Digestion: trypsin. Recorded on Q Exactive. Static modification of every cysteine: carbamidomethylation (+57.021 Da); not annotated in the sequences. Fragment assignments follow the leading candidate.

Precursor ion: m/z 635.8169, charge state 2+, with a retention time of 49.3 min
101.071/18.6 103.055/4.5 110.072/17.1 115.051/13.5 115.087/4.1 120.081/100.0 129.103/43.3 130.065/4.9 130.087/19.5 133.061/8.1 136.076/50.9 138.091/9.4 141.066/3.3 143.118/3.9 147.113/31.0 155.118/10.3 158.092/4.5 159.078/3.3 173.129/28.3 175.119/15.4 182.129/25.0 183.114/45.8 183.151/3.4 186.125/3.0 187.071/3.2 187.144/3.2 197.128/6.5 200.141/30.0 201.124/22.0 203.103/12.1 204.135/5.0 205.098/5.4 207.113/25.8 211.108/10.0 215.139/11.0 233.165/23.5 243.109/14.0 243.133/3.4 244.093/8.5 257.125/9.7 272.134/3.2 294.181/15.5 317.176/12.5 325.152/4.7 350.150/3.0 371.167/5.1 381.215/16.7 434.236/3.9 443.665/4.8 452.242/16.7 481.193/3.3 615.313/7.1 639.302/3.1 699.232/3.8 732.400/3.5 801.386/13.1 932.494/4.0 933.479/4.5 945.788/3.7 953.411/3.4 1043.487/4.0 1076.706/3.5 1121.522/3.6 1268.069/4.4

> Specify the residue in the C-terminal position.
K, that is, lysine.

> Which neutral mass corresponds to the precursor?
(m/z − 1.00728) × 2 = 1269.619 Da.

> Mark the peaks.
101.071 a(1)
115.051 int. GG
120.081 immonium F
129.103 y(1)-18
130.087 y(1)-17
136.076 immonium Y
147.113 y(1)
200.141 a(2)
211.108 b(2)-17
243.109 int. GGQ
294.181 y(2)
325.152 b(4)-17
350.150 int. WY
381.215 y(3)
434.236 y(4)-18
452.242 y(4)
615.313 y(5)
801.386 y(6)
1043.487 y(9)

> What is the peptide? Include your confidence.
QVGGQWYASFK
Posterior probability: 99%

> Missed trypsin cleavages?
No.

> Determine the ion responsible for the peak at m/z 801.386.
m/z: 801.386 | Ion: y(6) | Description: the last 6 residues (WYASFK), charge 1+